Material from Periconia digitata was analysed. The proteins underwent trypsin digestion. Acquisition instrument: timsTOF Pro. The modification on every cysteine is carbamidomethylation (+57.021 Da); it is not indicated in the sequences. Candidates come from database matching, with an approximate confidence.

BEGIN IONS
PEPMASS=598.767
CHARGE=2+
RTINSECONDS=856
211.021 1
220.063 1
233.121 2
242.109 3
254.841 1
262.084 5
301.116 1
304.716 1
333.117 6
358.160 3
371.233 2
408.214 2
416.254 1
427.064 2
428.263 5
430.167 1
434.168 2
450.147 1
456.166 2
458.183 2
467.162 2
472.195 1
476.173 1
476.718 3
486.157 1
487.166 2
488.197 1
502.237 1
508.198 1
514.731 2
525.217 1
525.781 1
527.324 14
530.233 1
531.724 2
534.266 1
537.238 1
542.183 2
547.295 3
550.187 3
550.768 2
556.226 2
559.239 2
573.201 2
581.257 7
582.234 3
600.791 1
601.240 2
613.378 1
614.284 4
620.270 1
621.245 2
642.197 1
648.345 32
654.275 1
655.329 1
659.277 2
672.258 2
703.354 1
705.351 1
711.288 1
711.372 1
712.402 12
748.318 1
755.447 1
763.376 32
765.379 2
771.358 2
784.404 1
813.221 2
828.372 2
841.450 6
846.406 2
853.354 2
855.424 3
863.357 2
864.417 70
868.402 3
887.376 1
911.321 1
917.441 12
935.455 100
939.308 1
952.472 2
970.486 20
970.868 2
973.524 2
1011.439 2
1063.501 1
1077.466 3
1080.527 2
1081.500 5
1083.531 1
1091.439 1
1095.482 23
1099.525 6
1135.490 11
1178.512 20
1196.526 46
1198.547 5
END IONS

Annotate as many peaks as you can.
416.254 = y3, 547.295 = y4, 648.345 = y5, 763.376 = y6, 864.417 = y7, 935.455 = y8, 1095.482 = y9, 262.084 = b2, 333.117 = b3, 434.168 = b4, 846.406 = y7-H2O, 917.441 = y8-H2O, 1077.466 = y9-H2O, 1196.526 = precursor

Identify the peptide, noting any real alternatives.
TCATDTMQIR
ID confidence: 0.99
Not ruled out: none

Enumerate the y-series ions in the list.
y3, y4, y5, y6, y7, y8 and y9.

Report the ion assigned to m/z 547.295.
Peak at m/z 547.295, assigned y4: the last 4 residues (MQIR), charge 1+.

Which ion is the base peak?
The ion observed at m/z 935.455 is y8. It represents the last 8 residues (ATDTMQIR), charge 1+.